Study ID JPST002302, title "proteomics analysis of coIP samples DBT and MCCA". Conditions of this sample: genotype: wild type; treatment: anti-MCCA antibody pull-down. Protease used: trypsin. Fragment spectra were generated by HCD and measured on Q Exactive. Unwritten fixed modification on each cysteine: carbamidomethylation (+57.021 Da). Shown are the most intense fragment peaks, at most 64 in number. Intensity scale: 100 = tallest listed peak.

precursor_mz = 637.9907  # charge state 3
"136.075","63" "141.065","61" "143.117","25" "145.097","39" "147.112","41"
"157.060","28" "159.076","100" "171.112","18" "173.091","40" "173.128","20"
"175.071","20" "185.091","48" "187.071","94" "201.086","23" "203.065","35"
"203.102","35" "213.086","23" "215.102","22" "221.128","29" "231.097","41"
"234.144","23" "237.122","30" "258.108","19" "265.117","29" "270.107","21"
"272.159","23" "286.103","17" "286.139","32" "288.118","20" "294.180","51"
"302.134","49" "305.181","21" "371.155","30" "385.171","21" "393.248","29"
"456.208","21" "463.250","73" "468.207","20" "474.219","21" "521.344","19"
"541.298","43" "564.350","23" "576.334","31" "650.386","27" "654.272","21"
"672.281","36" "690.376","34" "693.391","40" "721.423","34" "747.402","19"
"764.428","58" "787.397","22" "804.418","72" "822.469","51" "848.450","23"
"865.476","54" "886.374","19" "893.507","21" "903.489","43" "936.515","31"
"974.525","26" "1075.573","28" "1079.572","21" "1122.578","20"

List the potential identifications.
SDTGLYSITAVNNLGTASK - firm, 99%

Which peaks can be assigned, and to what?
y5: 463.25
y8: 804.42
imm Y: 136.08
y9: 903.49
y1: 147.11
b2: 203.07
y7: 690.38
y6: 576.33
y11: 1075.57
y10: 974.53
int. TGL: 272.16
y2: 234.14
y8-17: 787.40
b5-18: 456.21
b5: 474.22
y3: 305.18
a2: 175.07
b3-18: 286.10

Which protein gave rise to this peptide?
Titin (Ttn, A2ASS6), residues 17978 to 17996.

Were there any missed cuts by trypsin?
Zero.

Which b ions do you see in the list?
b2 and b5.

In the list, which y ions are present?
y1, y2, y3, y5, y6, y7, y8, y9, y10 and y11.